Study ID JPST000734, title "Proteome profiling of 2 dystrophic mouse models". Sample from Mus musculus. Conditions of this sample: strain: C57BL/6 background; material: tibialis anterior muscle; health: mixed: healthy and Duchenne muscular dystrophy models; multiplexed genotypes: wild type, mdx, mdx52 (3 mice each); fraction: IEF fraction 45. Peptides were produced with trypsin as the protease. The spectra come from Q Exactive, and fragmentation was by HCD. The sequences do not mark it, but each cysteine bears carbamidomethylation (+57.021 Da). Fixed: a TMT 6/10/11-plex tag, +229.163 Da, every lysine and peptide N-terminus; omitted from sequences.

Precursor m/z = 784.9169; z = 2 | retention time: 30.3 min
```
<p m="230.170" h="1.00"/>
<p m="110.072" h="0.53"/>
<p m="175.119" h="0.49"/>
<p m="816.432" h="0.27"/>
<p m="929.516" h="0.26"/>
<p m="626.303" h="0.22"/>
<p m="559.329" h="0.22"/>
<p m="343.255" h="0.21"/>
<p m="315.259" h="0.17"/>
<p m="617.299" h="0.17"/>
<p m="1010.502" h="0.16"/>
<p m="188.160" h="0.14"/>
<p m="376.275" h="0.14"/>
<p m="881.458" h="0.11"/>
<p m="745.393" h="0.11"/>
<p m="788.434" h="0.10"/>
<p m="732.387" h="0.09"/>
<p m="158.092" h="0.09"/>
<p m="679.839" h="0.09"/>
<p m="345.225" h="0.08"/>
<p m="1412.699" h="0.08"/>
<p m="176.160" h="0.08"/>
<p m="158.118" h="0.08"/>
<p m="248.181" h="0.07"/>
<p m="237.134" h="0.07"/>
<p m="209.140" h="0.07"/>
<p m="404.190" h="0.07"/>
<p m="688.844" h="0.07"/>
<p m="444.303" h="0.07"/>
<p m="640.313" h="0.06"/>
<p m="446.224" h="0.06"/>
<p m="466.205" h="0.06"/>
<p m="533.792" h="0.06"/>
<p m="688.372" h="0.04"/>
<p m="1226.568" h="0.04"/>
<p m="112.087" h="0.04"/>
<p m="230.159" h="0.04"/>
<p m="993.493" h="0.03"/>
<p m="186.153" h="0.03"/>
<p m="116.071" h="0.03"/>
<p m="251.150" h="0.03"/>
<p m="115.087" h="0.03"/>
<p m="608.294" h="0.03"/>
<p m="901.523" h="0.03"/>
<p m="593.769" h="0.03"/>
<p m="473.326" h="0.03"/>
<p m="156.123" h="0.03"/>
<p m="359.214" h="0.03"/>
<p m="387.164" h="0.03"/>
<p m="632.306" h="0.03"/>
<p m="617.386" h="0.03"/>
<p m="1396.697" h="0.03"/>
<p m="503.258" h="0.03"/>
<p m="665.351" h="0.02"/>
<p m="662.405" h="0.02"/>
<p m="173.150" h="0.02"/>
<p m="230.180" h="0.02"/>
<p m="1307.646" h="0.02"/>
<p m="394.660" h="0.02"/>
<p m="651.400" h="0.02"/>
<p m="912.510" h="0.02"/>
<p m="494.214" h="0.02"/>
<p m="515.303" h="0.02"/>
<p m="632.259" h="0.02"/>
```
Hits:
  LTDEGAIHVNDR (99%)
Precursor mass error: +2.2 ppm
Explained intensity: 68%
Backbone bonds with an ion: 10 of 11
Precursor neutral mass: 1567.819 Da
Fragment annotation:
- 175.119: y1
- 404.190: y3
- 503.258: y4
- 640.313: y5
- 881.458: y8
- 1010.502: y9
- 1226.568: y11
- 343.255: b1
- 444.303: b2
- 559.329: b3
- 688.372: b4
- 745.393: b5
- 816.432: b6
- 929.516: b7
- 533.792: b8 2+
- 158.092: y1-NH3
- 387.164: y3-NH3
- 315.259: a1
- 788.434: a6
- 901.523: a7
- 209.140: internal-HV-CO
- 237.134: internal-HV
- 251.150: internal-IH
- 466.205: internal-HVND
- 110.072: immonium H
- 112.087: immonium R-NH3
- 230.170: whole tag